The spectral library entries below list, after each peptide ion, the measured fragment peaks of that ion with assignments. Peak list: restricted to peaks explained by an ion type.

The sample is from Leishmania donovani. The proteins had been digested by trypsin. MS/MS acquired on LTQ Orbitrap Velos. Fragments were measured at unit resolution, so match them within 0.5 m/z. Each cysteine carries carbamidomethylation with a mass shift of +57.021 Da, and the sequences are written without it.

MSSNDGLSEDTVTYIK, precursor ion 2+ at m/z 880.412
524.35 21 (y4)
535.12 10 (b5)
623.43 6 (y5)
687.18 6 (b7-18)
705.16 9 (b7)
724.33 9 (y6)
839.38 16 (y7)
840.55 7 (y7+i)
968.47 14 (y8)
1055.47 100 (y9)
1207.61 5 (y11-18)
1225.63 26 (y11)
1226.57 6 (y11+i)
1340.64 11 (y12)
P(correct): 99%

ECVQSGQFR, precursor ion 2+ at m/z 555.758
175.08 6 (y1)
271.98 24 (b2-18)
322.19 22 (y2)
371.06 43 (b3-18)
450.23 13 (y3)
499.26 16 (b4-18)
507.27 35 (y4)
586.23 17 (b5-18)
594.23 100 (y5)
604.22 5 (b5)
704.35 23 (y6-18)
722.36 50 (y6)
772.30 5 (b7-17)
821.45 6 (y7)
936.39 5 (b8)
P(correct): 99%

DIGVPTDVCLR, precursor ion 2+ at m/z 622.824
201.07 11 (a2)
229.11 10 (b2)
286.07 24 (b3)
357.13 19 (a4)
385.19 27 (b4)
448.37 3 (y3)
662.34 3 (y5)
842.47 3 (y7-18)
860.43 100 (y7)
1016.62 3 (y9)
P(correct): 99%

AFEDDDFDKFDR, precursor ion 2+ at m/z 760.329
435.16 19 (a4)
437.11 53 (y3)
463.11 16 (b4)
565.28 100 (y4)
651.20 37 (y10(2+))
675.33 27 (b6-18)
680.47 58 (y5)
827.43 62 (y6)
942.52 58 (y7)
955.22 35 (b8)
1039.51 55 (y8-18)
1057.44 54 (y8)
1172.46 35 (y9)
1230.65 17 (b10)
1301.46 19 (y10)
1345.63 35 (b11)
P(correct): 99%